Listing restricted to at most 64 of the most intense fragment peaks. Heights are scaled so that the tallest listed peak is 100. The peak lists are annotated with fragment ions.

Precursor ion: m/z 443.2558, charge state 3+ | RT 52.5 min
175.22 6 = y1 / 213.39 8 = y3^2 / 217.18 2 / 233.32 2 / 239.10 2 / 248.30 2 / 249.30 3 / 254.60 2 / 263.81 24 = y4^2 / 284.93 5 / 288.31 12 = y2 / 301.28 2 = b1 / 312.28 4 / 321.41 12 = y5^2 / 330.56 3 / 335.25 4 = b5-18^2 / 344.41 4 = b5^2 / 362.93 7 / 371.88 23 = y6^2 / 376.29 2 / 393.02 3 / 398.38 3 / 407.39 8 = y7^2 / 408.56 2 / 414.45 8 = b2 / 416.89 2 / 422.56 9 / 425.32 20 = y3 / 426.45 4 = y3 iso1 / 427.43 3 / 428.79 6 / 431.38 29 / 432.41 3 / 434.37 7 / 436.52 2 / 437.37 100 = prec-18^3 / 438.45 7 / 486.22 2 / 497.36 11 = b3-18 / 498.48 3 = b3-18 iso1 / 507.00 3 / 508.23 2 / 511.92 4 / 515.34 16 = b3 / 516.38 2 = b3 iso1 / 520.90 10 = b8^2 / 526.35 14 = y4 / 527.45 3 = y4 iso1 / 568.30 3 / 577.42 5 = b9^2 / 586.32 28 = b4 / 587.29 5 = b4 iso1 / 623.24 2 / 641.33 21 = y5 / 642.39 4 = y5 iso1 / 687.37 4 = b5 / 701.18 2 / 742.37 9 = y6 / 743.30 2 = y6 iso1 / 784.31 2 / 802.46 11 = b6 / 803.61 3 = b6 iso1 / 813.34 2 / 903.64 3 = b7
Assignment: [TMT6plex]-ALTATDTHIR
Conf.: 99%
Formula: C54[13C]4H99N16[15N]O18 | Monoisotopic mass: 1326.7459 Da | Mass error: -0.2 ppm | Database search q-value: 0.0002 | Protein match: Linear gramicidin synthase subunit C (PAPYR_2616, A0ABQ8UQN4) | Protein's organism: Paratrimastix pyriformis | Neutral mass: 1326.746 Da

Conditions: The origin of the sample is Paratrimastix pyriformis. Sample details: material: cells; tmt channels: differential centrifugation subcellular fractions (LOPIT). Digestion of the proteins employed trypsin. MS instrument: Orbitrap Fusion | fragmentation: CID. Fragment tolerance: 0.5 m/z.